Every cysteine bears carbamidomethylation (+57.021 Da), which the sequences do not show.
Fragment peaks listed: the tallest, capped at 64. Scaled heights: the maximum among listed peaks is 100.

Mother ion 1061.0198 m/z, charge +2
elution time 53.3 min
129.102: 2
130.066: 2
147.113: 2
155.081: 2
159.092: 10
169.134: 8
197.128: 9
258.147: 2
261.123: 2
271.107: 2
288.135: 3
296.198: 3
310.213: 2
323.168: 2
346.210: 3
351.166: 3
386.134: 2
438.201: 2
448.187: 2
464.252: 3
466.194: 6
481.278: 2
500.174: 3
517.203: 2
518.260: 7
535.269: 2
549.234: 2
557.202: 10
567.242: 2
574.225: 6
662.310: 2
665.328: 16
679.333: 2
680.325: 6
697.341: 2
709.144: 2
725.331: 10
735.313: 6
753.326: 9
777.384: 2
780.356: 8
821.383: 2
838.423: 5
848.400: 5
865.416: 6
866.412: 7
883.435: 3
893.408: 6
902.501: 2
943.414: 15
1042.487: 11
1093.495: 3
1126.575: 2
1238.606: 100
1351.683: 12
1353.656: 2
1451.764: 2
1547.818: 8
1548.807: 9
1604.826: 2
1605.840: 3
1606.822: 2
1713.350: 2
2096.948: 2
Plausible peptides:
1) WTDNGPVIPVVYDFGDAQK 99%
Formula: C98H141N23O30; Calculated mass: 2120.0215 Da; Precursor mass error: +1.7 ppm; Matched intensity: 71%; Bond coverage: 12 of 18; Source protein: Intelectin-1 (ITLN1, Q8WWA0); Species: Homo sapiens; Precursor neutral mass: 2120.025 Da
Explained peaks:
y1-H2O	129.102
y1	147.113
GP internal	155.081
imm(W)	159.092
PV-CO internal	169.134
PV internal	197.128
y2-NH3	258.147
b2	288.135
PVV internal	296.198
PVI internal	310.213
y3	346.210
b4-NH3	500.174
b4	517.203
y5	518.260
b5-NH3	557.202
b5	574.225
y6	665.328
b7-NH3	753.326
y7	780.356
b8-H2O	865.416
b8-NH3	866.412
b8	883.435
y8	943.414
y9	1042.487
y11	1238.606
y12	1351.683
y14	1547.818
y15	1604.826
y15 isotope	1605.840

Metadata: This sample is of Homo sapiens origin. Fragmentation used: HCD.